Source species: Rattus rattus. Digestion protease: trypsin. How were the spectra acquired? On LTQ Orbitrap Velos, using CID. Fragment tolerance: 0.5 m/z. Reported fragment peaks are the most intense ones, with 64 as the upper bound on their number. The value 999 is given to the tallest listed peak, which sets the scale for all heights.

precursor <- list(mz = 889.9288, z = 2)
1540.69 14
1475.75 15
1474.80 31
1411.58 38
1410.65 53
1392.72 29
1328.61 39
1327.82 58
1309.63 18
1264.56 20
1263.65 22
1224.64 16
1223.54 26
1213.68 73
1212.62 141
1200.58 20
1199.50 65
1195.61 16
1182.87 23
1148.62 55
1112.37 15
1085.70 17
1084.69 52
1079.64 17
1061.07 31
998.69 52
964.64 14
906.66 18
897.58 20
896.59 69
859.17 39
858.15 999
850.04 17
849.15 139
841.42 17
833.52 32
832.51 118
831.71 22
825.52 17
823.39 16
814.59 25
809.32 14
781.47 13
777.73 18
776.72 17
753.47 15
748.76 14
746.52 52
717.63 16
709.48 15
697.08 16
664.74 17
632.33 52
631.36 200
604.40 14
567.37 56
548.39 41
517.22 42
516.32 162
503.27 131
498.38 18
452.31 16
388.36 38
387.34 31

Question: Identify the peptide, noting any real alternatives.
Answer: (itraq8)-M(ox)DTIDHDDEVIR [0.99]

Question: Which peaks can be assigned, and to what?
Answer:
- y3, 387.34
- y4, 516.32
- y4 isotope, 517.22
- b2, 567.37
- y5, 631.36
- y5 isotope, 632.33
- y6, 746.52
- b5, 896.59
- b5 isotope, 897.58
- y8, 998.69
- b7, 1148.62
- y10, 1212.62
- y10 isotope, 1213.68
- b8, 1263.65
- b8 isotope, 1264.56
- y11, 1327.82
- b9, 1392.72

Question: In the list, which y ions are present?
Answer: y3, y4, y5, y6, y8, y10 and y11.

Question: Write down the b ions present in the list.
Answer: b2, b5, b7, b8 and b9.